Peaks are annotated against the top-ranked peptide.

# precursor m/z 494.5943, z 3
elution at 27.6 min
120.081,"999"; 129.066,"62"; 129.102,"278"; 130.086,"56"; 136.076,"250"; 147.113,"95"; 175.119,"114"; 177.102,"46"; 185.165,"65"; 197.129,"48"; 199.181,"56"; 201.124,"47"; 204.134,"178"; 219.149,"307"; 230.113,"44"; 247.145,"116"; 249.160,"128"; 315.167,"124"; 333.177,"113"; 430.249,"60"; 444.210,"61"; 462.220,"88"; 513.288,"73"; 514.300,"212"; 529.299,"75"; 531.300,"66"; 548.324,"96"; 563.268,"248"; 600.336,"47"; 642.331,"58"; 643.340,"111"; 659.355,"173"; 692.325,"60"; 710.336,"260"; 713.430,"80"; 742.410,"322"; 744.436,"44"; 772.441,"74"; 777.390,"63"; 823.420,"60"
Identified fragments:
147.113 y(1)+
204.134 y(2)+
333.177 y(3)+
462.220 y(4)+
563.268 y(5)+
710.336 y(6)+
823.420 y(7)+
430.249 b(4)+
531.300 b(5)+
659.355 b(6)+
772.441 b(7)+
129.102 y(1)-H2O+
130.086 y(1)-NH3+
315.167 y(3)-H2O+
444.210 y(4)-H2O+
692.325 y(6)-H2O+
513.288 b(5)-H2O+
642.331 b(6)-NH3+
230.113 int(TQ)
120.081 imm F
Candidate: KLGMTQIFTEEGK - confident, 99%
Modified residues: none; Calculated mass: 1480.7596 Da; Error: +1.0 ppm; Cleavages seen: 9 of 12; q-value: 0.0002; Precursor neutral mass: 1480.761 Da; Order taken from the database: K1-M4

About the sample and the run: The proteins had been digested by trypsin. Fragmentation was carried out by HCD, with Q Exactive HF as the instrument.